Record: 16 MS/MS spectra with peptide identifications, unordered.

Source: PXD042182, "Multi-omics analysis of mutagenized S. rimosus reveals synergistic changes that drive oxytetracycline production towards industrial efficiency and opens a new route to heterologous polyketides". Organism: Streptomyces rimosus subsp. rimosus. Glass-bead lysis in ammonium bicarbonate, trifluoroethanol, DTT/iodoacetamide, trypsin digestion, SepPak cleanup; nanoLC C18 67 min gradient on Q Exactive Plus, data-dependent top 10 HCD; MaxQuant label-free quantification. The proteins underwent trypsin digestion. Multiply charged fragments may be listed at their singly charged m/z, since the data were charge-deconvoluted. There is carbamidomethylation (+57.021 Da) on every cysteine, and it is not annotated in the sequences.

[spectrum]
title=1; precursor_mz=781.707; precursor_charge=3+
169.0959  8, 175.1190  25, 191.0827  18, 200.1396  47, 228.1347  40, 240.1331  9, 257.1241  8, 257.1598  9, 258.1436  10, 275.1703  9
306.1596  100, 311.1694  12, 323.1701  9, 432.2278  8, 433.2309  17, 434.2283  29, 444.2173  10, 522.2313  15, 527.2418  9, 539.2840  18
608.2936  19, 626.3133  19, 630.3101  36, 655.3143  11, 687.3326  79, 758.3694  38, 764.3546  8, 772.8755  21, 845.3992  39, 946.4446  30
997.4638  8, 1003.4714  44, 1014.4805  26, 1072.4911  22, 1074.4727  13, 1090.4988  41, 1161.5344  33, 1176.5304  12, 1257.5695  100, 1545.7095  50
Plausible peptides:
* NLTESVQQGGPAASGTSAGPEEQK | 90%
Molecular formula: C95H155N29O40 | Source protein: Phage T7 F exclusion suppressor FxsA (SRIMR7_01135, A0ABY3YS98) | Position in protein: 75-98 | Measured neutral mass: 2342.099 Da | Residues the ladder does not order: N1-L2, T3-G10, P11-A12, P20-E22, Q23-K24
Explained peaks: 275.1703 y(2), 630.3101 y(5), 687.3326 y(6), 758.3694 y(7), 845.3992 y(8), 946.4446 y(9), 1003.4714 y(10), 1090.4988 y(11), 1161.5344 y(12), 228.1347 b(2), 1014.4805 b(10), 257.1598 y(2)-18, 258.1436 y(2)-17, 1072.4911 y(11)-18, 311.1694 b(3)-18, 527.2418 b(5)-18, 626.3133 b(6)-18, 997.4638 b(10)-17, 200.1396 a(2), 169.0959 int(PA), 240.1331 int(PAA), 257.1241 int(QQ)

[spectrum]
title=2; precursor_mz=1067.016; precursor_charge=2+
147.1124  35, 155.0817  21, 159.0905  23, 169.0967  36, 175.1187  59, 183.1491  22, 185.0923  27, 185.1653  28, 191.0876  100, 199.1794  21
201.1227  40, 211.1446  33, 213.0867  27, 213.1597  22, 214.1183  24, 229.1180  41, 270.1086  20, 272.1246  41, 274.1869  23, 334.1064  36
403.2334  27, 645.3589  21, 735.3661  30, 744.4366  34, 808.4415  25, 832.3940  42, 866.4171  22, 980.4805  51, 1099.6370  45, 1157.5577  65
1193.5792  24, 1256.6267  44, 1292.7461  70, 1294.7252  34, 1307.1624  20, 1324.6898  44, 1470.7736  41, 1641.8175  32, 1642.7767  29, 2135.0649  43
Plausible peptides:
* ADM[+15.9949]VDDEEILELVELEVR | 90%
Molecular formula: C90H149N21O36S | Source protein: Elongation factor Tu (tuf2, A0ABY3Z539) | Position in protein: 140-157 | Measured neutral mass: 2132.017 Da | Residues the ladder does not order: A1-M3, V4-I9, L10-L12, E14-L15
Explained peaks: 175.1187 y(1), 274.1869 y(2), 403.2334 y(3), 645.3589 y(5), 744.4366 y(6), 1099.6370 y(9), 334.1064 b(3), 270.1086 b(3)-64

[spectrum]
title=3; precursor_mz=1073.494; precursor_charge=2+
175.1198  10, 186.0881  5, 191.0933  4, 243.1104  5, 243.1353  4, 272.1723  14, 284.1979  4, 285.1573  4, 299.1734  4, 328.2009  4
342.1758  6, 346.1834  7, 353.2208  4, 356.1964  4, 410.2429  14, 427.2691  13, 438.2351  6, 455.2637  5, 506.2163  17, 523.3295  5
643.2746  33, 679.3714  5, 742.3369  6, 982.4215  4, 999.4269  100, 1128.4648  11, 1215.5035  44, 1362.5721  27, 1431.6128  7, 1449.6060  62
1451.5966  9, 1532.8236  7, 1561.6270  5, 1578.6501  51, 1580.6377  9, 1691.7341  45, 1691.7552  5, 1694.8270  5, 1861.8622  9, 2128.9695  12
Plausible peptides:
* VGQGLLESFSEPCVHCNGR | 99%
Molecular formula: C89H140N28O30S2 | Source protein: Ribonuclease E (rne, A0ABY3Z6B9) | Position in protein: 989-1007 | Measured neutral mass: 2144.973 Da | Residues the ladder does not order: V1-Q3, P12-C13, N17-G18
Explained peaks: 175.1198 y(1), 346.1834 y(3), 506.2163 y(4), 643.2746 y(5), 742.3369 y(6), 999.4269 y(8), 1128.4648 y(9), 1215.5035 y(10), 1362.5721 y(11), 1449.6060 y(12), 1578.6501 y(13), 1691.7341 y(14), 285.1573 b(3), 342.1758 b(4), 455.2637 b(5), 1561.6270 y(13)-17, 438.2351 b(5)-17, 427.2691 a(5), 186.0881 int(GQ), 243.1104 int(GQG), 243.1353 int(LE), 284.1979 int(GLL), 299.1734 int(QGL), 356.1964 int(GQGL)

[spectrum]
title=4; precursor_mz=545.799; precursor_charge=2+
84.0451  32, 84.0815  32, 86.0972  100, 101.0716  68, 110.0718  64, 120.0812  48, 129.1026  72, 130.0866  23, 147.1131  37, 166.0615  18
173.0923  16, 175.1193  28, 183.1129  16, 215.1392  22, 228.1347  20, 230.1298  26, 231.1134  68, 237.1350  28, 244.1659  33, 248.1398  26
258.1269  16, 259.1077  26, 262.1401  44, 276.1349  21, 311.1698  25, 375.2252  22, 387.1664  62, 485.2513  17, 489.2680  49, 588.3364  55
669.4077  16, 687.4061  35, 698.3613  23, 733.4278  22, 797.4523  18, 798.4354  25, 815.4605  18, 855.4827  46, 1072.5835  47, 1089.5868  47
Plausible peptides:
* QFQVVNLDK | 99%
Molecular formula: C49H79N13O15 | Source protein: Large ribosomal subunit protein uL15 (rplO, A0ABY3Z4L2) | Position in protein: 77-85 | Measured neutral mass: 1089.583 Da | Residues the ladder does not order: Q1-F2
Explained peaks: 147.1131 y(1), 262.1401 y(2), 375.2252 y(3), 489.2680 y(4), 588.3364 y(5), 687.4061 y(6), 815.4605 y(7), 276.1349 b(2), 129.1026 y(1)-18, 130.0866 y(1)-17, 797.4523 y(7)-18, 798.4354 y(7)-17, 258.1269 b(2)-18, 259.1077 b(2)-17, 387.1664 b(3)-17, 485.2513 b(4)-18, 698.3613 b(6)-18, 101.0716 a(1), 248.1398 a(2), 228.1347 int(QV), 84.0451 imm Q-17, 84.0815 imm K-17, 86.0972 imm L/I, 120.0812 imm F

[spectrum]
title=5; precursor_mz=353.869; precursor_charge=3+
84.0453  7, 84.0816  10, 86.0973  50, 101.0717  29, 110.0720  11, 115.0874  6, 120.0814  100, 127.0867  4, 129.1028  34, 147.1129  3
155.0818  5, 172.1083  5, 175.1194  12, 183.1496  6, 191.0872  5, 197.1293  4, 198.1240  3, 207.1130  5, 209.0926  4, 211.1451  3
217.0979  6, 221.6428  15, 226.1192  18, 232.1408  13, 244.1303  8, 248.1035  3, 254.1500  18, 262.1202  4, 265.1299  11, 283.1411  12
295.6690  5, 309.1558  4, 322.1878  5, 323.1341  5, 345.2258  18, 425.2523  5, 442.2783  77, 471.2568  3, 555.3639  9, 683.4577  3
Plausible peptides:
* FNDKIPLGR | 99%
Molecular formula: C48H78N14O13 | Source protein: Ketoacyl reductase (actIII1, A0ABY3YSU2) | Position in protein: 219-227 | Measured neutral mass: 1058.585 Da | Residues the ladder does not order: F1-N2
Explained peaks: 175.1194 y(1), 232.1408 y(2), 345.2258 y(3), 442.2783 y(4), 221.6428 y(4)^2, 555.3639 y(5), 683.4577 y(6), 262.1202 b(2), 425.2523 y(4)-17, 183.1496 int(IP-28), 211.1451 int(IP), 244.1303 int(DK), 471.2568 int(NDKI), 84.0816 imm K-17, 86.0973 imm L/I, 120.0814 imm F

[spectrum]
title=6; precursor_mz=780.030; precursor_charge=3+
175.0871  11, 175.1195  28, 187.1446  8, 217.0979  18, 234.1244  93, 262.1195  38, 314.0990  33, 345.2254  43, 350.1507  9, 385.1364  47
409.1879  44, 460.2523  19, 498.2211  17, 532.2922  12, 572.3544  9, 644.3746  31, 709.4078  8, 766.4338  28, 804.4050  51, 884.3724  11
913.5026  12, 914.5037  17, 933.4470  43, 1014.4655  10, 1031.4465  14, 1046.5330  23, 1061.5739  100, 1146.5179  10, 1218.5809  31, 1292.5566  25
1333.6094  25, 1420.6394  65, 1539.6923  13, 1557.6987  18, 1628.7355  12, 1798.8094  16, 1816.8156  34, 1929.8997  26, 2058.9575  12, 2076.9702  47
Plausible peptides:
* NFFLSTAHSDGDIECIADAVR | 99%
Molecular formula: C100H152N28O35S | Source protein: Linear gramicidin synthase subunit B (lgrB1, A0ABY3YSQ8) | Position in protein: 486-506 | Measured neutral mass: 2337.068 Da | Residues the ladder does not order: N1-F2, S5-T6, G11-D12, I16-A17, A19-V20
Explained peaks: 175.1195 y(1), 345.2254 y(3), 460.2523 y(4), 644.3746 y(6), 804.4050 y(7), 933.4470 y(8), 1046.5330 y(9), 1218.5809 y(11), 1333.6094 y(12), 1420.6394 y(13), 1557.6987 y(14), 1628.7355 y(15), 1816.8156 y(17), 1929.8997 y(18), 2076.9702 y(19), 262.1195 b(2), 409.1879 b(3), 1292.5566 b(12), 1539.6923 y(14)-18, 1798.8094 y(17)-18, 2058.9575 y(19)-18, 234.1244 a(2)

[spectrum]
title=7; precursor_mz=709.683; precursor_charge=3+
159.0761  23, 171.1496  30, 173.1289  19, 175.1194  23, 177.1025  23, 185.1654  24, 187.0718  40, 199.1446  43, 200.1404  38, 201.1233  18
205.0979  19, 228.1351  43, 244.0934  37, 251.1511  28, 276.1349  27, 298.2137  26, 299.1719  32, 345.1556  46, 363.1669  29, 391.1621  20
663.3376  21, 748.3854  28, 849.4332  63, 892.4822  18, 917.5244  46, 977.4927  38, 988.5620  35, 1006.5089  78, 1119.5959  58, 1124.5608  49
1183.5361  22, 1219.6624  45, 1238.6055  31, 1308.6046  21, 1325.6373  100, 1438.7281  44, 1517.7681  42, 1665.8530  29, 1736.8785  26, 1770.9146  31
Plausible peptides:
* ADGFALNISNFQTTEENKK | 99%
Molecular formula: C92H143N25O33 | Source protein: Glucanase (cenA1, A0ABY3Z663) | Position in protein: 243-261 | Measured neutral mass: 2126.027 Da | Residues the ladder does not order: A1-D2, L6-N7, T14-K19
Explained peaks: 748.3854 y(6), 849.4332 y(7), 977.4927 y(8), 1124.5608 y(9), 1238.6055 y(10), 1325.6373 y(11), 1438.7281 y(12), 1665.8530 y(14), 1736.8785 y(15), 187.0718 b(2), 244.0934 b(3), 391.1621 b(4), 1308.6046 y(11)-17, 159.0761 a(2), 363.1669 a(4), 276.1349 int(GFA), 299.1719 int(ALN)

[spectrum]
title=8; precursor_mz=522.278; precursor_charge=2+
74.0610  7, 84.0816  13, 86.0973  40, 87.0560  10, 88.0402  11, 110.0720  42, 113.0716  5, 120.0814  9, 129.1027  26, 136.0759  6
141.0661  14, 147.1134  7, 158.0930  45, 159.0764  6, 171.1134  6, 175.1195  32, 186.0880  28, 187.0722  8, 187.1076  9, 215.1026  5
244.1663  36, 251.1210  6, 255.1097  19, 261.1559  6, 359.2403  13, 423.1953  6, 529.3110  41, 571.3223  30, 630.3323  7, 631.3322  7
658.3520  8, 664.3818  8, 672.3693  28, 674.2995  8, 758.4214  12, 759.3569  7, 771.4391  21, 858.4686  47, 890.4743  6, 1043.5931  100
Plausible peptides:
* NASVTPDIAR | 99%
Molecular formula: C43H74N14O16 | Source protein: Purine nucleoside phosphorylase (punA, A0ABY3Z032) | Position in protein: 2-11 | Measured neutral mass: 1042.541 Da | Residues the ladder does not order: N1-A2, P6-D7, I8-A9
Explained peaks: 175.1195 y(1), 359.2403 y(3), 571.3223 y(5), 672.3693 y(6), 771.4391 y(7), 858.4686 y(8), 186.0880 b(2), 255.1097 b(3)-18, 87.0560 a(1), 158.0930 a(2), 141.0661 int(AS-18), 159.0764 int(AS), 187.1076 int(SV), 74.0610 imm T, 86.0973 imm L/I, 88.0402 imm D

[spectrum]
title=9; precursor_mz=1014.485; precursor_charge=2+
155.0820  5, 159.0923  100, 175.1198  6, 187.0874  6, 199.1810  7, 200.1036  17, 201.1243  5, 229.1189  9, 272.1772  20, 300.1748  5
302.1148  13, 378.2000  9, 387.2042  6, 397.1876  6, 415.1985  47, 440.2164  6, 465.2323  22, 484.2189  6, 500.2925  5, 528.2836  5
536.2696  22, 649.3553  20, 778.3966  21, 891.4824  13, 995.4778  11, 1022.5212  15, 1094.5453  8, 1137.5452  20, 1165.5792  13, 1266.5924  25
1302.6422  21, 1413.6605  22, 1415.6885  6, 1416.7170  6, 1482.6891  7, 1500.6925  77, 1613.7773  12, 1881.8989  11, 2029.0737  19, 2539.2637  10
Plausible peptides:
* IDWISFEDMLELASSGSK | 99%
Molecular formula: C90H138N20O31S | Source protein: Aspartokinase (ask1, A0ABY3Z3I3) | Position in protein: 193-210 | Measured neutral mass: 2026.955 Da | Residues the ladder does not order: I1-D2, S15-K18
Explained peaks: 378.2000 y(4), 465.2323 y(5), 536.2696 y(6), 649.3553 y(7), 778.3966 y(8), 891.4824 y(9), 1022.5212 y(10), 1137.5452 y(11), 1266.5924 y(12), 1413.6605 y(13), 1500.6925 y(14), 1613.7773 y(15), 229.1189 b(2), 415.1985 b(3), 528.2836 b(4), 1482.6891 y(14)-18, 397.1876 b(3)-18, 201.1243 a(2), 387.2042 a(3), 302.1148 int(DW), 159.0923 imm W

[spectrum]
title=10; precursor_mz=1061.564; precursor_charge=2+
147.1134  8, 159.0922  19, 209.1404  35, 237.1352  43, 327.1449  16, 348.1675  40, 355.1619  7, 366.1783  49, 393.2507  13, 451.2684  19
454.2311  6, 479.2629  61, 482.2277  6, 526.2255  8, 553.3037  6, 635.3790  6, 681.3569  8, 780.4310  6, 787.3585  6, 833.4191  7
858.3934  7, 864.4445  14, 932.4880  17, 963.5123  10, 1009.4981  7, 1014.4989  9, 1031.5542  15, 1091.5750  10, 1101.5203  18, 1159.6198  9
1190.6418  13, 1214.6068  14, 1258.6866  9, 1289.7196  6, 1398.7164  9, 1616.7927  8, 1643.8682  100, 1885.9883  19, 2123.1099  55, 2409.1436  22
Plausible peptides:
* HVEIPEQVVQVNDEIFVK | 99%
Molecular formula: C96H152N24O30 | Source protein: S1 motif domain-containing protein (SRIMR7_31195, A0ABY3Z946) | Position in protein: 333-350 | Measured neutral mass: 2121.113 Da | Residues the ladder does not order: H1-V2, P5-Q7, N12-D13, F16-V17
Explained peaks: 147.1134 y(1), 393.2507 y(3), 635.3790 y(5), 864.4445 y(7), 963.5123 y(8), 1091.5750 y(9), 1190.6418 y(10), 1289.7196 y(11), 1643.8682 y(14), 1885.9883 y(16), 237.1352 b(2), 366.1783 b(3), 479.2629 b(4), 833.4191 b(7), 932.4880 b(8), 1031.5542 b(9), 1159.6198 b(10), 1258.6866 b(11), 1616.7927 b(14), 348.1675 b(3)-18, 209.1404 a(2), 451.2684 a(4), 355.1619 int(PEQ), 454.2311 int(PEQV), 553.3037 int(PEQVV), 681.3569 int(PEQVVQ)

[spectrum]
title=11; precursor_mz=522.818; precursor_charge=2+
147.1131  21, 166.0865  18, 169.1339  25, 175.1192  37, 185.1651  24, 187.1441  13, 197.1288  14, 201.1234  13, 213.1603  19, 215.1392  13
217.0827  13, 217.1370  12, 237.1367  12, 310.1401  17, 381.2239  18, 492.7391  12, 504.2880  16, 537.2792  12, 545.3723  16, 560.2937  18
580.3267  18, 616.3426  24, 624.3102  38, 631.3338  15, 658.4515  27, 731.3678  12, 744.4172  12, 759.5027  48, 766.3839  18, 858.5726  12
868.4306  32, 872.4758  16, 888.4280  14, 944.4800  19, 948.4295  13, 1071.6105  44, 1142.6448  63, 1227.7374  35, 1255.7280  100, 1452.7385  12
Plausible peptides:
* ADVTLVVVTK | 90%
Molecular formula: C47H85N11O15 | Source protein: Pyridoxal phosphate homeostasis protein (SRIMR7_30645, A0ABY3ZDK8) | Position in protein: 31-40 | Measured neutral mass: 1043.621 Da | Residues the ladder does not order: A1-D2, V6-T9
Explained peaks: 147.1131 y(1), 545.3723 y(5), 658.4515 y(6), 759.5027 y(7), 858.5726 y(8)

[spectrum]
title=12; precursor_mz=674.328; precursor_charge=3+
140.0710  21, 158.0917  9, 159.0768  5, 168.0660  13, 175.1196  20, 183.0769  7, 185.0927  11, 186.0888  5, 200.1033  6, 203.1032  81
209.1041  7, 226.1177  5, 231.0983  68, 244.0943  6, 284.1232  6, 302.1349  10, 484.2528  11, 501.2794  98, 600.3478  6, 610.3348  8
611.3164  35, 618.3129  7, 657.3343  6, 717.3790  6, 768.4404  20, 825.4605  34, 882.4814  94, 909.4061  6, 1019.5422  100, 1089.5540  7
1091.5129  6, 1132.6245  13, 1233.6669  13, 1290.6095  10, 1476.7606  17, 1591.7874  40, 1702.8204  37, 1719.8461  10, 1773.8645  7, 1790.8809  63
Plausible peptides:
* TEAQDNETLHGGPAVPQTR | 99%
Molecular formula: C83H133N27O32 | Source protein: Arginine repressor (argR, A0ABY3ZCD3) | Position in protein: 2-20 | Measured neutral mass: 2019.962 Da | Residues the ladder does not order: T1-E2, N6-E7, P13-A14, P16-T18
Explained peaks: 175.1196 y(1), 501.2794 y(4), 600.3478 y(5), 768.4404 y(7), 825.4605 y(8), 882.4814 y(9), 1019.5422 y(10), 1132.6245 y(11), 1233.6669 y(12), 1476.7606 y(14), 1591.7874 y(15), 1719.8461 y(16), 1790.8809 y(17), 231.0983 b(2), 302.1349 b(3), 158.0917 y(1)-17, 484.2528 y(4)-17, 1702.8204 y(16)-17, 1773.8645 y(17)-17, 284.1232 b(3)-18, 203.1032 a(2), 200.1033 int(AQ), 226.1177 int(PQ), 244.0943 int(QD)

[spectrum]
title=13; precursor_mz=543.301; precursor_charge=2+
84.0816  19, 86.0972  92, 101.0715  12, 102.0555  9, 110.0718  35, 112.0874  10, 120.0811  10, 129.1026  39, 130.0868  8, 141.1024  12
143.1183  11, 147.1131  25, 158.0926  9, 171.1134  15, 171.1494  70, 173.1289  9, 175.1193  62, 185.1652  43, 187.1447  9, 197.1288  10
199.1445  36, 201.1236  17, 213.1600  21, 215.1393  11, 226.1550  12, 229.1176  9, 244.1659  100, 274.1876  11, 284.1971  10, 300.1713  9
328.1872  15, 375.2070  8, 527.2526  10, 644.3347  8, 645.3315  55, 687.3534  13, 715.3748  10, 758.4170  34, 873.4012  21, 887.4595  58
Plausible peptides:
* VVELGGQEVR | 99%
Molecular formula: C46H80N14O16 | Source protein: 27 kDa antigen Cfp30B (SRIMR7_09965, A0ABY3YXH5) | Position in protein: 221-230 | Measured neutral mass: 1084.587 Da | Residues the ladder does not order: G5-E8
Explained peaks: 175.1193 y(1), 274.1876 y(2), 645.3315 y(6), 758.4170 y(7), 887.4595 y(8), 199.1445 b(2), 328.1872 b(3), 158.0926 y(1)-17, 171.1494 a(2), 143.1183 int(LG-28), 171.1134 int(LG), 201.1236 int(VE-28), 229.1176 int(VE), 86.0972 imm L/I, 101.0715 imm Q, 102.0555 imm E, 112.0874 imm R-17

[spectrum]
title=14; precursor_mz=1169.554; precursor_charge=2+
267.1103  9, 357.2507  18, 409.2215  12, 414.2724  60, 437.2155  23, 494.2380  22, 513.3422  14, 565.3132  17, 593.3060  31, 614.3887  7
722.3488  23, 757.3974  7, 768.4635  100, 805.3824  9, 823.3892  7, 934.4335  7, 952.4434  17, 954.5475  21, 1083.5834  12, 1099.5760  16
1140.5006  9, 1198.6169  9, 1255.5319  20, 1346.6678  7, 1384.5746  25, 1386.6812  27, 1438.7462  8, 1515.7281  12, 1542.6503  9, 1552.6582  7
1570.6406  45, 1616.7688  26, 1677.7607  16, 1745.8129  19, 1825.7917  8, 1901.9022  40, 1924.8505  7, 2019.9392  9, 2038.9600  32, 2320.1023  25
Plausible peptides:
* GIEHGVETEGMDEWPGTVGPLK | 99%
Molecular formula: C102H156N26O35S | Source protein: Imidazole glycerol phosphate synthase subunit HisH (hisH, A0ABY3ZDN6) | Position in protein: 96-117 | Measured neutral mass: 2337.093 Da | Residues the ladder does not order: G1-E3, G10-M11, P15-G16, P20-K22
Explained peaks: 357.2507 y(3), 414.2724 y(4), 513.3422 y(5), 614.3887 y(6), 768.4635 y(8), 954.5475 y(9), 1083.5834 y(10), 1198.6169 y(11), 1386.6812 y(13), 1515.7281 y(14), 1616.7688 y(15), 1745.8129 y(16), 1901.9022 y(18), 2038.9600 y(19), 437.2155 b(4), 494.2380 b(5), 593.3060 b(6), 722.3488 b(7), 952.4434 b(9), 1140.5006 b(11), 1255.5319 b(12), 1384.5746 b(13), 1570.6406 b(14), 1825.7917 b(17), 1924.8505 b(18), 805.3824 b(8)-18, 934.4335 b(9)-18, 409.2215 a(4), 565.3132 a(6), 1542.6503 a(14), 267.1103 int(EH)

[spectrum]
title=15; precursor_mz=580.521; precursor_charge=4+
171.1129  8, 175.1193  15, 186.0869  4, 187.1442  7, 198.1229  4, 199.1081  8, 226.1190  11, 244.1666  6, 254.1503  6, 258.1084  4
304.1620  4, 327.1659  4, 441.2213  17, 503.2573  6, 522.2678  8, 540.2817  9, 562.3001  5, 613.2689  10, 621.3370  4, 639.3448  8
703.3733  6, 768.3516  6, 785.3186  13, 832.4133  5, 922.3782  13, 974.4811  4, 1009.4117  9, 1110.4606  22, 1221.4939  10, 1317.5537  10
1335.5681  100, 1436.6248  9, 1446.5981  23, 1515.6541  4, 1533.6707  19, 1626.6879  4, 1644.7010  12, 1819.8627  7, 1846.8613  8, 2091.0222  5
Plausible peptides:
* GAGTGTLVEPTPQTSHGDGDHER | 99%
Molecular formula: C94H147N31O38 | Source protein: DUF3039 domain-containing protein (SRIMR7_25500, A0ABY3ZAN3) | Position in protein: 9-31 | Measured neutral mass: 2318.055 Da | Residues the ladder does not order: G1-G3, T4-E9, P12-Q13, G17-D18, G19-D20
Explained peaks: 175.1193 y(1), 304.1620 y(2), 441.2213 y(3), 613.2689 y(5), 785.3186 y(7), 922.3782 y(8), 1009.4117 y(9), 1110.4606 y(10), 1335.5681 y(12), 1436.6248 y(13), 1533.6707 y(14), 186.0869 b(3), 1221.4939 y(11)-17, 1317.5537 y(12)-18, 1515.6541 y(14)-18, 1644.7010 y(15)-18, 540.2817 b(7)-18, 639.3448 b(8)-18, 171.1129 int(PT-28), 198.1229 int(PQ-28), 199.1081 int(PT), 226.1190 int(PQ), 327.1659 int(TPQ)

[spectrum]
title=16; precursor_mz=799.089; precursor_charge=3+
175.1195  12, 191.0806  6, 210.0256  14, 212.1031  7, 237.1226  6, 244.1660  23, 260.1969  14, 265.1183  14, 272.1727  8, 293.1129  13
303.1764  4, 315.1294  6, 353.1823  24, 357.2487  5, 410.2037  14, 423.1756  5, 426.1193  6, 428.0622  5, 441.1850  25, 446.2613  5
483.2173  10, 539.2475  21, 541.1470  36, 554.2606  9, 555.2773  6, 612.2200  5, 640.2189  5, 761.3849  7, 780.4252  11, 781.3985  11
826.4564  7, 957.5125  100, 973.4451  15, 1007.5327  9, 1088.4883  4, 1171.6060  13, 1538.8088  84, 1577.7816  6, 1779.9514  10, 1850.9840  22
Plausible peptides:
* IGPNYAQLPPNRPHSVVSSYAK | 90%
Molecular formula: C108H167N31O31 | Source protein: Catalase (katA2, A0ABY3YZ29) | Position in protein: 349-370 | Measured neutral mass: 2394.245 Da | Residues the ladder does not order: I1-N4, P9-V17, S18-K22
Explained peaks: 555.2773 y(5), 1538.8088 y(14), 826.4564 y(15)^2, 1779.9514 y(16), 1850.9840 y(17), 1007.5327 y(18)^2